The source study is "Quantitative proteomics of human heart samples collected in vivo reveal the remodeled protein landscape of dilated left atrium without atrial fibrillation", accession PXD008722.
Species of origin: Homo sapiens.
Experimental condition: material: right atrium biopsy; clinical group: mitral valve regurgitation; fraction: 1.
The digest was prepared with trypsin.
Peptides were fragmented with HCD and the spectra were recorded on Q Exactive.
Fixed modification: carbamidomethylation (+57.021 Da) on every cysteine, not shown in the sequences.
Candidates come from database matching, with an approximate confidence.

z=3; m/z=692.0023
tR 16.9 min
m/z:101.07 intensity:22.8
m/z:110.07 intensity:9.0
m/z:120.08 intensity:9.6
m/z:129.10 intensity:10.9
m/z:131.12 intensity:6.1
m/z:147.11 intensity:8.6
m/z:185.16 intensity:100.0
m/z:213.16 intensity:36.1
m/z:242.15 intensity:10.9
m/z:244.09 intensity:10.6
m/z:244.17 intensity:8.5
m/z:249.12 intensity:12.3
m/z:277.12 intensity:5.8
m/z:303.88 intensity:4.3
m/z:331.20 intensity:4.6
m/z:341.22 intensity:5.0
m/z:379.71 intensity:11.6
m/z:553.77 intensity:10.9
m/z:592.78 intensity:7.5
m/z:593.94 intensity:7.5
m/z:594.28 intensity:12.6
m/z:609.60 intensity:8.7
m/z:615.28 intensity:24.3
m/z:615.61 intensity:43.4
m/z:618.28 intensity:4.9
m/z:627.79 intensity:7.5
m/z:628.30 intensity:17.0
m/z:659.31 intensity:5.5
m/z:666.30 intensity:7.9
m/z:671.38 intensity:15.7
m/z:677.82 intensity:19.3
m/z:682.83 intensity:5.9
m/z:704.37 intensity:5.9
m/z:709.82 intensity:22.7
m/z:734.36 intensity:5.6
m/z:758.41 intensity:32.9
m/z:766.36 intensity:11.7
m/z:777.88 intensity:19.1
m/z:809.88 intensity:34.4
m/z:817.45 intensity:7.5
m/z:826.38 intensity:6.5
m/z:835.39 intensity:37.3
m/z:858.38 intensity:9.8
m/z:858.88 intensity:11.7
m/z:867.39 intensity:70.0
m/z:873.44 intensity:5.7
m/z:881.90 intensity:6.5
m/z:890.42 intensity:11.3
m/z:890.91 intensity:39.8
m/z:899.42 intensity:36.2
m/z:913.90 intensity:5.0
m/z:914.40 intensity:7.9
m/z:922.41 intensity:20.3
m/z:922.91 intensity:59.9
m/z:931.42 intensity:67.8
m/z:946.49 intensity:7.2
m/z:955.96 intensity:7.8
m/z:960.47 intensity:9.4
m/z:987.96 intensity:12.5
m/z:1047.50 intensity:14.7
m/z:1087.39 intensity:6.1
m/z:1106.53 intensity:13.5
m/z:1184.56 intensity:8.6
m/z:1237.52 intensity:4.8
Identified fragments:
  101.07 imm. Q
  110.07 imm. H
  129.10 y1-H2O
  147.11 y1
  185.16 a2
  213.16 b2
  242.15 internal LQ
  244.09 internal QD
  244.17 y2
  331.20 y3
  341.22 b3
  379.71 y7++
  592.78 y11++
  666.30 y12++
  671.38 y6
  677.82 y13-CH4SO++
  709.82 y13++
  734.36 y14-CH4SO++
  758.41 y7
  766.36 y14++
  777.88 y15-CH4SO++
  809.88 y15++
  835.39 y16-CH4SO++
  858.38 y16-H2O++
  858.88 y16-NH3++
  867.39 y16++
  873.44 y8
  890.42 b8
  899.42 y17-CH4SO++
  922.41 y17-H2O++
  922.91 y17-NH3++
  931.42 y17++
  955.96 y18-CH4SO++
  960.47 y9
  987.96 y18++
  1047.50 y10
  1184.56 y11
Plausible peptides: {"VLQDSLSM[Oxidation]HSSDSPSRSPK": 0.99}
Calculated mass: 2072.9797 Da | Matched intensity: 73% | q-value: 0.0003 | Source protein: Muscular LMNA-interacting protein (MLIP, Q5VWP3) | Protein positions: 806-824 | Observed mass: 2072.985 Da | Order taken from the database: P14-R16